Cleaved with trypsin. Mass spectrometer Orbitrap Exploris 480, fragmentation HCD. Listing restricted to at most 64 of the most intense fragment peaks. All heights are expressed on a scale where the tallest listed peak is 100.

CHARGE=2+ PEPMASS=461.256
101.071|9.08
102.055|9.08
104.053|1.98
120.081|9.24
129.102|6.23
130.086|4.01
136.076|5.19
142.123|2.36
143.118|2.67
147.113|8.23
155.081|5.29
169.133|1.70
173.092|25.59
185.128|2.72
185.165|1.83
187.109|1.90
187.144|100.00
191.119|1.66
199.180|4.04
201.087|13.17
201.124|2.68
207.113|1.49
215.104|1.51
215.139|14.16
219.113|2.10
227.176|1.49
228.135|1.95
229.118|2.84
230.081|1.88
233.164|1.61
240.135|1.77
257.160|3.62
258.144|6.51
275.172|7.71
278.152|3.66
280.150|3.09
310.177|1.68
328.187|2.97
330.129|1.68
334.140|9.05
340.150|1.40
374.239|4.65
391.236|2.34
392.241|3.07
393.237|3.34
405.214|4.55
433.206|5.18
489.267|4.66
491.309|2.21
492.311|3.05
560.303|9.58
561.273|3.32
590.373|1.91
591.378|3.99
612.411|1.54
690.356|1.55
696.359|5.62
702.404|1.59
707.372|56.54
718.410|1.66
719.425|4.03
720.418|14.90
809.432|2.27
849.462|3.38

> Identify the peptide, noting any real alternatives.
TIFADVQK (99%)

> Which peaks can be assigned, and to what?
imm Q	101.071
imm F	120.081
y1-H2O	129.102
y1-NH3	130.086
y1	147.113
int. DV-CO	187.109
a2	187.144
int. FA-CO	191.119
int. DV	215.104
b2	215.139
int. FA	219.113
int. VQ	228.135
y2-H2O	257.160
y2-NH3	258.144
y2	275.172
int. FAD	334.140
y3	374.239
int. FADV	433.206
y4	489.267
y5	560.303
y6	707.372

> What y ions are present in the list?
y1, y2, y3, y4, y5 and y6.

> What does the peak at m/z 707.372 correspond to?
Peak at m/z 707.372, assigned y6: the last 6 residues (FADVQK), charge 1+.